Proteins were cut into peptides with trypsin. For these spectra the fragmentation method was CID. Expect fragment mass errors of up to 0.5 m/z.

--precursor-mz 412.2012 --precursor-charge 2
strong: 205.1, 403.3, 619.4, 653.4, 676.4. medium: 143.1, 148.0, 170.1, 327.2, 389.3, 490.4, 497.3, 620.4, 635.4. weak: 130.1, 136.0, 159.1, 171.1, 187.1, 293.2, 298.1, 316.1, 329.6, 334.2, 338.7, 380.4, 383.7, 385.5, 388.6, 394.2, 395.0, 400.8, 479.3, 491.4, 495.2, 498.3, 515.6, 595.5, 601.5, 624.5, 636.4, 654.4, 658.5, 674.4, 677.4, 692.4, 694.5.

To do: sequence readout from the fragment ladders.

The precursor at m/z 412.2012 with charge 2+ has a neutral mass of 822.388 Da.

y-ion series, C-terminus onward, starting at 19.018 (water plus a proton):
y1 148.0: +129.0 = E
y2 205.1: +57.1 = G
y4 497.3: +292.2 = a gap consistent with E + Y
y5 653.4: +156.1 = R
Going from the last y ion to the whole peptide (MH+): 170.0 = a gap consistent with A + V, or G + L/I

With a proton (1.007) as the starting point, the b ladder from the N-terminus reads:
b ion 327.2: +326.2 = maybe Y + Y
b ion 490.4: +163.2 = Y
b ion 619.4: +129.0 = E
b ion 676.4: +57.0 = G
Final b -> MH+ less water: 129.0 = E

Putting the steps together: [170.0]RYEGE. This is not a full sequence.

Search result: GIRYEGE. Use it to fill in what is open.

GI weighs 170.106, for the gap of 170.0.
Its calculated mass is 822.387 Da, and the precursor gives 822.388.

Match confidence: firm
What each peak is: [(148.0, "y1"), (205.1, "y2"), (497.3, "y4"), (653.4, "y5"), (383.7, "y6 2+"), (327.2, "b3"), (490.4, "b4"), (619.4, "b5"), (676.4, "b6"), (130.1, "y1-H2O"), (187.1, "y2-H2O"), (316.1, "y3-H2O"), (635.4, "y5-H2O"), (658.5, "b6-H2O"), (143.1, "a2"), (403.3, "prec-H2O 2+"), (491.4, "b4 M+1"), (498.3, "y4 M+1"), (620.4, "b5 M+1"), (636.4, "y5-H2O M+1"), (654.4, "y5 M+1"), (677.4, "b6 M+1")]